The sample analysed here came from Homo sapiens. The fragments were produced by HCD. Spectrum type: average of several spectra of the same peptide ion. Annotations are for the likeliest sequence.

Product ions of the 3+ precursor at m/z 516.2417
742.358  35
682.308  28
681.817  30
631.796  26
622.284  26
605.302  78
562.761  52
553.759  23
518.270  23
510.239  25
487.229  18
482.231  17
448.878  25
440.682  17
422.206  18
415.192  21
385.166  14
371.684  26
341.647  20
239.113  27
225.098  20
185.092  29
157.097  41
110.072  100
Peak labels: y5 at 518.270, y6 +S at 605.302, y7 +H at 742.358, y7++ at 371.684, y8++ +T at 422.206, y11++ +SGH at 562.761, y13++ +TH at 681.817, y14+++ +P at 487.229, b2 +SP at 185.092, b5 +THS at 510.239, y9-NH3++ at 482.231, y11-H2O++ at 553.759, y12-H2O++ at 622.284, a2 at 157.097, HS internal at 225.098, TH internal at 239.113, immonium H at 110.072, y13++ isotope at 682.308
Ranking:
1) SPTHSGHTHSQAGSR (prob. 0.99)
Theoretical neutral mass: 1545.7033 Da; Protein's organism: Homo sapiens